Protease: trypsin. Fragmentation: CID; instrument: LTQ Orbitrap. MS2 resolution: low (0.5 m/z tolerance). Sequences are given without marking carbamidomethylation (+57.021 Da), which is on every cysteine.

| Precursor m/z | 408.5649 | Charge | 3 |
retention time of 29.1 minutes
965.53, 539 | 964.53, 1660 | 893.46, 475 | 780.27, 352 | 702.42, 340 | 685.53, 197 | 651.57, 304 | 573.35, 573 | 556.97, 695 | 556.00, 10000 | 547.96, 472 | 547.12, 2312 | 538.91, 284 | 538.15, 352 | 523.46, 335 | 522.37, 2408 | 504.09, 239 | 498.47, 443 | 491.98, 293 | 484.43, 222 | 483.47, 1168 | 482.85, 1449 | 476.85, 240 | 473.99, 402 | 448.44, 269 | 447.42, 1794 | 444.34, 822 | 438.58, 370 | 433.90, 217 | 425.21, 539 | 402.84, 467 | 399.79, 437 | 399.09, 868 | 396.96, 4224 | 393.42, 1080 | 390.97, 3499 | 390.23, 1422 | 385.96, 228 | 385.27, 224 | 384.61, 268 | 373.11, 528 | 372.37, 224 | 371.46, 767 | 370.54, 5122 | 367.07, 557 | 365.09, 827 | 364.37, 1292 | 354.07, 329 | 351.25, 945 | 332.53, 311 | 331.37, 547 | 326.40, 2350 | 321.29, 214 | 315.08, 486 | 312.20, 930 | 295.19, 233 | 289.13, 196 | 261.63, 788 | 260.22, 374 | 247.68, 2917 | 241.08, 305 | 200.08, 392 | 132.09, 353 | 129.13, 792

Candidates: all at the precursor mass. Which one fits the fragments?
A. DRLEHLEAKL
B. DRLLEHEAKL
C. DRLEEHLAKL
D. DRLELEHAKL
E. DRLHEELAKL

E; DRLHEELAKL. The b and y ions that match come to 13 for A, 11 for B, 13 for C, 10 for D and 20 for E.

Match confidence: 99%
What each peak is: 132.09 [y1] | 260.22 [y2] | 326.40 [b5++] | 331.37 [y3] | 365.09 [b9+++] | 370.54 [y9+++] | 385.27 [b3] | 390.97 [b6++] | 444.34 [y4] | 447.42 [b7++] | 476.85 [y8++] | 482.85 [b8++] | 522.37 [b4] | 523.46 [b4 isotope] | 547.12 [b9++] | 573.35 [y5] | 702.42 [y6] | 780.27 [b6] | 893.46 [b7] | 964.53 [b8] | 965.53 [b8 isotope]